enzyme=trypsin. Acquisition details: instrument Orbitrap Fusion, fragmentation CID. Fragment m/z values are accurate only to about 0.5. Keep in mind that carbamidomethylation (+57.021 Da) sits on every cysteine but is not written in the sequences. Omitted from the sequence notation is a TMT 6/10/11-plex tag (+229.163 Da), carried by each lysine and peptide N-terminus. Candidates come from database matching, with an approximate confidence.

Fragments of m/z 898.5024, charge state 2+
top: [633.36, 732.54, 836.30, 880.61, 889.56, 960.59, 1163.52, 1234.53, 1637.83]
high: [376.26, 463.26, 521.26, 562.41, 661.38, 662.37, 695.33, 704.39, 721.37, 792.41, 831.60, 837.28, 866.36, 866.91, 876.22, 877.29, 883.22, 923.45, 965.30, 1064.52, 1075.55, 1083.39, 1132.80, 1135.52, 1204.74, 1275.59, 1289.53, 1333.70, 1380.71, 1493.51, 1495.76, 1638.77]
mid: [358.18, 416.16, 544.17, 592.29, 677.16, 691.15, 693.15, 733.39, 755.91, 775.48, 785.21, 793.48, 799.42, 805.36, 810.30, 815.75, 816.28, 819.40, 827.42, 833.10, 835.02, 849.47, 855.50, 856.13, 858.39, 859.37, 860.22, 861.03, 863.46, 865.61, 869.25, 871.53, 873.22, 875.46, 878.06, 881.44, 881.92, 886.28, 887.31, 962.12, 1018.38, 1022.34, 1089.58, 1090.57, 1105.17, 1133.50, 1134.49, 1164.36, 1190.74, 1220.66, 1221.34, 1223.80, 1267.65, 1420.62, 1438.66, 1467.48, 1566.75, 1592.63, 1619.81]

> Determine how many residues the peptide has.
Number of residues: 13.

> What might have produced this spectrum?
1) AGYAEDEVVAVSK, probability 0.99

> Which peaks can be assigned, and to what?
358.18  b2
376.26  y1
463.26  y2
521.26  b3
562.41  y3
592.29  b4
633.36  y4
721.37  b5
732.54  y5
733.39  y5 isotope
831.60  y6
836.30  b6
837.28  b6 isotope
889.56  p-H2O++
960.59  y7
965.30  b7
1064.52  b8
1075.55  y8
1163.52  b9
1164.36  b9 isotope
1204.74  y9
1234.53  b10
1275.59  y10
1333.70  b11
1420.62  b12
1438.66  y11
1495.76  y12

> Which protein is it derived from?
Autonomous glycyl radical cofactor (grcA, P68067), residues 36 to 48.

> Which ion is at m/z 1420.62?
At m/z 1420.62: b12, corresponding to the first 12 residues (AGYAEDEVVAVS), charge 1+.

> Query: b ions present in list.
b2, b3, b4, b5, b6, b7, b8, b9, b10, b11 and b12.